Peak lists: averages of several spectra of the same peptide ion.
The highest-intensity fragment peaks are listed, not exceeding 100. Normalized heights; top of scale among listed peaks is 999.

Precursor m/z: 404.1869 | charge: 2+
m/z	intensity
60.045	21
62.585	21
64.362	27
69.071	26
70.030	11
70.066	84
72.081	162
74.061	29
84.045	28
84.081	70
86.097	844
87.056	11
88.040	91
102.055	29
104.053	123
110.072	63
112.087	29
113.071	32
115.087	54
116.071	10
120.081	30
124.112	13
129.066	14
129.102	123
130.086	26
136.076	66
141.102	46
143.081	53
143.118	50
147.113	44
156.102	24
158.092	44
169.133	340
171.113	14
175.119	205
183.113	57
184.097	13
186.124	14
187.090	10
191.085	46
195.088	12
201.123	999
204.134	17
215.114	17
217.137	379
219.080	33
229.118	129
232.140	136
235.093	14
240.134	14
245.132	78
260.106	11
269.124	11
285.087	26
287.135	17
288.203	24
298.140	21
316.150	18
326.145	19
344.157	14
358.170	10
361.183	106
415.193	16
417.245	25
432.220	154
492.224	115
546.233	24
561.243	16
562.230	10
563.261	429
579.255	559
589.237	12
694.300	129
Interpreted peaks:
- y1 +R, 175.119
- y2 +G, 232.140
- y3 +E, 361.183
- y4 +M, 492.224
- y5 +S, 579.255
- b2 +DL, 229.118
- b3 +S, 316.150
- y1-NH3, 158.092
- y2-NH3, 215.114
- y3-NH3, 344.157
- y5-H2O, 561.243
- y5-NH3, 562.230
- b3-H2O, 298.140
- a1, 88.040
- a2, 201.123
- internal-SM-CO, 191.085
- internal-SM, 219.080
- Imm-S, 60.045
- Imm-E-H2O, 84.045
- Imm-L/I, 86.097
- Imm-E, 102.055
- Imm-M, 104.053
- Imm-R-NH3, 112.087
Suggested sequence: DLSMEGR - firm, 99%
Bonds covered: 5 of 6
Protein: 3-isopropylmalate dehydratase large subunit (leuC, P0A6A6)
Residues: 210-216
Taxon: Escherichia coli
Residues whose order the peaks leave open: D1-L2

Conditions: The sample is from Escherichia coli. Dissociation method: HCD.